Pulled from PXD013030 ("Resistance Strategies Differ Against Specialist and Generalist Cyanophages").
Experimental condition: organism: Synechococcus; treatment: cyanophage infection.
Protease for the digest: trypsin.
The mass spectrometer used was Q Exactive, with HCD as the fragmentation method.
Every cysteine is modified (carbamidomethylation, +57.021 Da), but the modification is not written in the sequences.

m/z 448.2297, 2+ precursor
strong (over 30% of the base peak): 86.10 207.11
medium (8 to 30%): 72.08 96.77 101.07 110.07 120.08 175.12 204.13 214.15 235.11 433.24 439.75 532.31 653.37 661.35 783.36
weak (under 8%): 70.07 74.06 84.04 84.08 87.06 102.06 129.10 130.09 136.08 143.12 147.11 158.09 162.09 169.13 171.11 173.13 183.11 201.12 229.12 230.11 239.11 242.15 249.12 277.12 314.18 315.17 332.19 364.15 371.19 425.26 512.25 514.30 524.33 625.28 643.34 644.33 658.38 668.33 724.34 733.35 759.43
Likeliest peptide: SFEVTQGK, almost certain
Formula: C39H62N10O14
Calculated mass: 894.4447 Da
Intensity explained: 62%
Observed mass: 894.445 Da
Specificity: one end was not made by the enzyme
Residues whose order the peaks leave open: S1-F2
Assignments: 207.11 = a2, 661.35 = y6, 72.08 = imm. V, 235.11 = b2, 532.31 = y5, 433.24 = y4, 120.08 = imm. F, 101.07 = imm. Q, 204.13 = y2, 129.10 = y1-H2O, 643.34 = y6-H2O, 332.19 = y3, 84.08 = imm. K-NH3, 74.06 = imm. T, 102.06 = imm. E, 315.17 = y3-NH3, 147.11 = y1, 201.12 = int VT, 364.15 = b3, 173.13 = int VT-CO, 84.04 = imm. E-H2O, 249.12 = int FE-CO, 230.11 = int TQ, 130.09 = y1-NH3, 277.12 = int FE, 314.18 = y3-H2O, 183.11 = int VT-H2O, 229.12 = int EV, 514.30 = y5-H2O